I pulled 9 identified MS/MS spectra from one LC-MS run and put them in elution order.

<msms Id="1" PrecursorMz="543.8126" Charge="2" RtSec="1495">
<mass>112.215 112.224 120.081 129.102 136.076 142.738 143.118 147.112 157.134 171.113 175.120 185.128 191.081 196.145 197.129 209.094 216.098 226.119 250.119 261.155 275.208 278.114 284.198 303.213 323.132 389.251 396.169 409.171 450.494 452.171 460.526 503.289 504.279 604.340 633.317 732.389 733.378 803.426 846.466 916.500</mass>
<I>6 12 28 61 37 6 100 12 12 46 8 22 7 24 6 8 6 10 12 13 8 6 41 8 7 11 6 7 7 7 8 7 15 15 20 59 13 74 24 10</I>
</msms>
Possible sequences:
1) GIIAVEDNKK: 99%
Molecular formula: C47H83N13O16
Backbone bonds with an ion: 8 of 9
Labelled peaks:
y1	147.112
y2	275.208
y3	389.251
y4	504.279
y5	633.317
y6	732.389
y7	803.426
b2	171.113
b3	284.198
y1-H2O	129.102
a2	143.118
internal IA-CO	157.134
internal IA	185.128

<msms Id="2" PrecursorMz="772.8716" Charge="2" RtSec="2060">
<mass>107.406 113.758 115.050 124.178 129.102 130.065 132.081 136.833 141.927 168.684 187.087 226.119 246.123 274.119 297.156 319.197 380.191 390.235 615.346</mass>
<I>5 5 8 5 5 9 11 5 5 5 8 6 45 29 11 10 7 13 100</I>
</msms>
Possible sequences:
1) SWDGQENIPQATAK: 90%
Molecular formula: C66H101N19O24
Backbone bonds with an ion: 4 of 13
Labelled peaks:
y3	319.197
y4	390.235
y6	615.346
b2	274.119
y1-H2O	129.102
a2	246.123
internal PQ	226.119
internal PQA	297.156

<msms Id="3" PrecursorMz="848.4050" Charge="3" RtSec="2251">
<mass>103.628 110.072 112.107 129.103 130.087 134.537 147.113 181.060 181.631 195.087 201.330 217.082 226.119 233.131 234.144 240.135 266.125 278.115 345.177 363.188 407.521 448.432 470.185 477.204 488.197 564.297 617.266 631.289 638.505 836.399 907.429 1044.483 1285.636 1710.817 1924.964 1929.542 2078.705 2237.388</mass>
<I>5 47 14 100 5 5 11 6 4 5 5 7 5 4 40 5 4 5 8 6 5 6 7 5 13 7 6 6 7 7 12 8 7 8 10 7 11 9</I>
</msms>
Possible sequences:
1) DEKDYTAGHLQGAIHASADTVESK: 90%
Molecular formula: C107H167N31O41
Backbone bonds with an ion: 8 of 23
Labelled peaks:
y1	147.113
y2	234.144
y3	363.188
y8	836.399
y9	907.429
y10	1044.483
y13	1285.636
b4	488.197
y1-H2O	129.103
y1-NH3	130.087
b4-H2O	470.185
a2	217.082
a3	345.177
internal GH	195.087
internal AGH	266.125
Imm-H	110.072

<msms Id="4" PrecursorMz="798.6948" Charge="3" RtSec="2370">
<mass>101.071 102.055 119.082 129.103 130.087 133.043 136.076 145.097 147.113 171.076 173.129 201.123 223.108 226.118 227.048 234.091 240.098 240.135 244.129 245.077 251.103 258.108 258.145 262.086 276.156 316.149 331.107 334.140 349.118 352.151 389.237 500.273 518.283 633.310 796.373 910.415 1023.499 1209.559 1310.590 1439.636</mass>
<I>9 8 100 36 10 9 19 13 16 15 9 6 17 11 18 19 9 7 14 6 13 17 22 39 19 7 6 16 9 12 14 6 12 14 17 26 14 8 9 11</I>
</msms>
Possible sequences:
1) TC[Carbamidomethyl]SYTVDKETGELNYDEIEK: 99%
Molecular formula: C101H156N24O41S
Backbone bonds with an ion: 11 of 19
Labelled peaks:
y1	147.113
y2	276.156
y3	389.237
y4	518.283
y5	633.310
y6	796.373
y7	910.415
y8	1023.499
y10	1209.559
b2	262.086
b3	349.118
y1-H2O	129.103
y1-NH3	130.087
y2-H2O	258.145
y4-H2O	500.273
b3-H2O	331.107
a2	234.091
internal TV-CO	173.129
internal TV	201.123
internal SY-CO	223.108
internal DK	244.129
internal DE	245.077
internal SY	251.103
internal TVD	316.149
internal SYT-H2O	334.140
internal SYT	352.151
Imm-E	102.055
Imm-C(cam)	133.043
Imm-Y	136.076

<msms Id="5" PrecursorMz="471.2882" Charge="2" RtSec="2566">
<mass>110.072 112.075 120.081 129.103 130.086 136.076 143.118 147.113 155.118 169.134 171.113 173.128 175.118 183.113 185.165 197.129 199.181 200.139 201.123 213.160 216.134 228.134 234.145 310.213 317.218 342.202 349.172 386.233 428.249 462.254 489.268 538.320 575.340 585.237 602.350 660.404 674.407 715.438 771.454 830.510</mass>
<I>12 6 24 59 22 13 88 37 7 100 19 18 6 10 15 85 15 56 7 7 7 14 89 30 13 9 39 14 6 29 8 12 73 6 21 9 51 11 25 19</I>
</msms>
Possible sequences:
1) GIPVILDSK: 99%
Molecular formula: C43H76N10O13
Backbone bonds with an ion: 7 of 8
Labelled peaks:
y1	147.113
y2	234.145
y3	349.172
y4	462.254
y5	575.340
y6	674.407
y7	771.454
y7++	386.233
b2	171.113
y1-H2O	129.103
y1-NH3	130.086
y2-H2O	216.134
a2	143.118
internal PV-CO	169.134
internal VI-CO	185.165
internal PV	197.129
internal VI	213.160
internal IPV	310.213
internal ILD	342.202
internal PVILD	538.320

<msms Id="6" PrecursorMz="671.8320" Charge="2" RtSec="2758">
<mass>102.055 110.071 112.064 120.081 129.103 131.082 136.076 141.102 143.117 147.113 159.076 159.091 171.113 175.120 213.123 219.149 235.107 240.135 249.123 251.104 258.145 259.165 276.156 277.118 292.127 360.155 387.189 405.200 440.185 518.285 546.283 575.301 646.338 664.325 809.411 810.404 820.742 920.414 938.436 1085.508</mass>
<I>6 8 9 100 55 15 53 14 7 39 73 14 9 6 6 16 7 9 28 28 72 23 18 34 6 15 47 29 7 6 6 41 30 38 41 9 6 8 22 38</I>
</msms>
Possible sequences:
1) TGVFEYAGIEEK: 99%
Molecular formula: C61H91N13O21
Backbone bonds with an ion: 10 of 11
Labelled peaks:
y1	147.113
y2	276.156
y3	405.200
y4	518.285
y5	575.301
y6	646.338
y7	809.411
y8	938.436
y9	1085.508
b2	159.076
b3	258.145
y1-H2O	129.103
y3-H2O	387.189
b3-H2O	240.135
a2	131.082
internal GI-CO	143.117
internal GI	171.113
internal YA	235.107
internal FE-CO	249.123
internal FE	277.118
internal YAG	292.127
Imm-E	102.055
Imm-F	120.081
Imm-Y	136.076

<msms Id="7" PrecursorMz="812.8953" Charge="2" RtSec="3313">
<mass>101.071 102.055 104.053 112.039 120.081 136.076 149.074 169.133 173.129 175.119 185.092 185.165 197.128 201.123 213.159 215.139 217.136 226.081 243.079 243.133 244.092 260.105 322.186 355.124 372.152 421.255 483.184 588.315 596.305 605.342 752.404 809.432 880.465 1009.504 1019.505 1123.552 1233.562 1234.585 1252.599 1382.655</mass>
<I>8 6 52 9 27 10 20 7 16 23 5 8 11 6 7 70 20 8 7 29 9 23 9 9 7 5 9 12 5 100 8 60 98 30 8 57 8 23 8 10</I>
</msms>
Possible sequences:
1) EIMQNEAGFPSVFR: 99%
Molecular formula: C72H109N19O22S
Backbone bonds with an ion: 10 of 13
Labelled peaks:
y1	175.119
y2	322.186
y3	421.255
y5	605.342
y6	752.404
y7	809.432
y8	880.465
y9	1009.504
y10	1123.552
y12	1382.655
b2	243.133
y5-NH3	588.315
y11-NH3	1234.585
a1	102.055
a2	215.139
internal PS	185.092
internal NE-H2O	226.081
internal NE	244.092
internal MQ	260.105
internal QNE	372.152
Imm-Q	101.071
Imm-M	104.053
Imm-F	120.081

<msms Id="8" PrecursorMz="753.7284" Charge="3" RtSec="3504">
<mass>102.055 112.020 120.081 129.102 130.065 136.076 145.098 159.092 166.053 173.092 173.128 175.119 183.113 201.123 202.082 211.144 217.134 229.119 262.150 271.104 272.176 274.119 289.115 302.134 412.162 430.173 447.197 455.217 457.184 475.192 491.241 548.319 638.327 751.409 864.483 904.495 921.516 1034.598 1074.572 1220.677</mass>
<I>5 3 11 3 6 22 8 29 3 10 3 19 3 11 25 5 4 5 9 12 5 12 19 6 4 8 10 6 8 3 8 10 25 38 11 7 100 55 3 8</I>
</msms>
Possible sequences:
1) TAEIYPFPIEGHSIILTDSR: 90%
Molecular formula: C103H159N25O32
Backbone bonds with an ion: 5 of 19
Labelled peaks:
y1	175.119
y2	262.150
y8	904.495
b2	173.092
b3	302.134
a2	145.098
Imm-E	102.055
Imm-F	120.081
Imm-Y	136.076

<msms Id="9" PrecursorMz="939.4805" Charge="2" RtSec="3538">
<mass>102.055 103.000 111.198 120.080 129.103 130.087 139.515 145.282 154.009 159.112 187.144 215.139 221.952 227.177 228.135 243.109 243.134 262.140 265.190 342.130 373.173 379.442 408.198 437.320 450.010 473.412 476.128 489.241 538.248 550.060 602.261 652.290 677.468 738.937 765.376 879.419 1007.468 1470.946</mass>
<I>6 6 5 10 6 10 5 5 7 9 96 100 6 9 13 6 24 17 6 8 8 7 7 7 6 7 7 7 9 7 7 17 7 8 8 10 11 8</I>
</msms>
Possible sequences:
1) TLLEETAIQNLNFEDK: 90%
Molecular formula: C82H132N20O30
Backbone bonds with an ion: 7 of 15
Labelled peaks:
y2	262.140
y4	538.248
y5	652.290
y6	765.376
y7	879.419
y8	1007.468
b2	215.139
y1-H2O	129.103
y1-NH3	130.087
y3-H2O	373.173
a2	187.144
internal LL	227.177
internal NL	228.135
internal QN	243.109
internal LE	243.134
internal NLNF	489.241
Imm-E	102.055
Imm-F	120.080

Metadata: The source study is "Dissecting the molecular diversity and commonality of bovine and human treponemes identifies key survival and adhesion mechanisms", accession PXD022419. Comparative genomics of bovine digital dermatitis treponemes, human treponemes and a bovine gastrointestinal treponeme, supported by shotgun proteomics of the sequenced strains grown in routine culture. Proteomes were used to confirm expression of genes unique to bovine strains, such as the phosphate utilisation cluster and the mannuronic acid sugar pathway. Enzymatic digestion was performed using trypsin. The measurements were made on Q Exactive.